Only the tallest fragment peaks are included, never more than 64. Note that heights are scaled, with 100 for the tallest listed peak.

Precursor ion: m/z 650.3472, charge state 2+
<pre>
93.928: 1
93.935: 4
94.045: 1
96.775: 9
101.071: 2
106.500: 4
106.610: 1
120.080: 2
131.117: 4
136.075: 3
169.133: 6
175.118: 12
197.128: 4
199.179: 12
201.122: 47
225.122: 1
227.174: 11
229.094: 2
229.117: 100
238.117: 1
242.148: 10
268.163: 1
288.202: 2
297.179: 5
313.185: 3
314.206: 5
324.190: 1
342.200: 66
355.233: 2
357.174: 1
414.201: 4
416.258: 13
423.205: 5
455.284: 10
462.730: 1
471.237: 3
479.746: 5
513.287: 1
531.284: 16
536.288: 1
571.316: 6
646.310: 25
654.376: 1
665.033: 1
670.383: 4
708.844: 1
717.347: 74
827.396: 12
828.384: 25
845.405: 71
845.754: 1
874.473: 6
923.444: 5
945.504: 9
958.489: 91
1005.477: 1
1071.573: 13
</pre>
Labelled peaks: [(175.118, "y1"), (288.202, "y2"), (416.258, "y3"), (531.284, "y4"), (646.310, "y5"), (717.347, "y6"), (845.405, "y7"), (423.205, "y7^2"), (958.489, "y8"), (479.746, "y8^2"), (1071.573, "y9"), (536.288, "y9^2"), (229.117, "b2"), (342.200, "b3"), (455.284, "b4"), (654.376, "b6"), (827.396, "y7-H2O"), (828.384, "y7-NH3"), (414.201, "y7-H2O^2"), (471.237, "y8-NH3^2"), (324.190, "b3-H2O"), (201.122, "a2"), (314.206, "a3"), (199.179, "int. LI-CO"), (227.174, "int. LI"), (242.148, "int. LQ"), (313.185, "int. LQA"), (355.233, "int. ILQ"), (357.174, "int. DQL"), (101.071, "imm Q")]
Assignment: DLILQADDQLR, probability 99%
Theoretical neutral mass: 1298.6830 Da
Mass error: -2.4 ppm
Share of listed intensity explained: 88%
Bond coverage: 9 of 10
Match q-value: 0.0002
Neutral mass: 1298.680 Da

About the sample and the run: For digestion, trypsin was used. Fragmentation by HCD; spectra measured on Q Exactive.